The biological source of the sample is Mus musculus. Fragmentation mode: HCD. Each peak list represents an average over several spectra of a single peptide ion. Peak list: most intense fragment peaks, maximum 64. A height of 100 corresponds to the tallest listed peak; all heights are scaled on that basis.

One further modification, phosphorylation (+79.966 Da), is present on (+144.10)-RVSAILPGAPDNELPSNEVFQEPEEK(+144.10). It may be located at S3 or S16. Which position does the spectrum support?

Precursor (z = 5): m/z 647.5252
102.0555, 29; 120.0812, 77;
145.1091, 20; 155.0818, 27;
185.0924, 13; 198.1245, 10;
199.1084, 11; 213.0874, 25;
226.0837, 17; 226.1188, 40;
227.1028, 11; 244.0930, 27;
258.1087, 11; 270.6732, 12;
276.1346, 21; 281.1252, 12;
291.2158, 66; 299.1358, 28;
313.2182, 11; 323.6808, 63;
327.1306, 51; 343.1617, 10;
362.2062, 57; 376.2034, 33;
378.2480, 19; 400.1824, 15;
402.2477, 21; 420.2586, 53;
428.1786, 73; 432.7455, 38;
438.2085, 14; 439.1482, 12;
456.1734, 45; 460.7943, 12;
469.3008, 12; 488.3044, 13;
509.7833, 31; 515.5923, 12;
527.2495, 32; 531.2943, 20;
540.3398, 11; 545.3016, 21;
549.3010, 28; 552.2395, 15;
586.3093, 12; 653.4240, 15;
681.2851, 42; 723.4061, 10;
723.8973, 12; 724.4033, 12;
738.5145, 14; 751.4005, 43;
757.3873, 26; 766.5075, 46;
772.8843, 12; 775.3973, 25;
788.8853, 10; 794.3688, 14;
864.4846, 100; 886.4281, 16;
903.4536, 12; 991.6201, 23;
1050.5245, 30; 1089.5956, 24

The modification sits at S3, so the peptide is (+144.10)-RVS(+79.97)AILPGAPDNELPSNEVFQEPEEK(+144.10). What is seen for b6++ at 432.7455, b5 at 751.4005 and b6 at 864.4846 fits S3 and does not fit S16.

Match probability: 0.99
Fragment annotation: y1 at 291.2158, y2 at 420.2586, y3 at 549.3010, y4++ at 323.6808, y5 at 775.3973, y6 at 903.4536, y7 at 1050.5245, y12++ at 788.8853, b5 at 751.4005, b5++ at 376.2034, b6 at 864.4846, b6++ at 432.7455, b8++ at 509.7833, b9 at 1089.5956, b9++ at 545.3016, b13++ at 772.8843, y2-H2O at 402.2477, y3-H2O at 531.2943, y5-H2O at 757.3873, y6-NH3 at 886.4281, b3-H3PO4 at 469.3008, b4-H3PO4 at 540.3398, b4-H3PO4++ at 270.6732, b5-H3PO4 at 653.4240, b6-H3PO4 at 766.5075, b8-H3PO4++ at 460.7943, b9-H3PO4 at 991.6201, b13-H3PO4++ at 723.8973, a5 at 723.4061, internal PG at 155.0818, internal PS at 185.0924, internal EP-CO at 199.1084, internal PD at 213.0874, internal NE-H2O at 226.0837, internal PGA at 226.1188, internal EP at 227.1028, internal NE at 244.0930, internal QE at 258.1087, internal FQ at 276.1346, internal PSN-H2O at 281.1252, internal PSN at 299.1358, internal PDN at 327.1306, internal NEV at 343.1617, internal PSNE at 428.1786, internal PDNE at 456.1734, internal PSNEV at 527.2495, internal PGAPDN at 552.2395, immonium E at 102.0555, immonium F at 120.0812, tag ion at 145.1091, b13-H3PO4++ isotope at 724.4033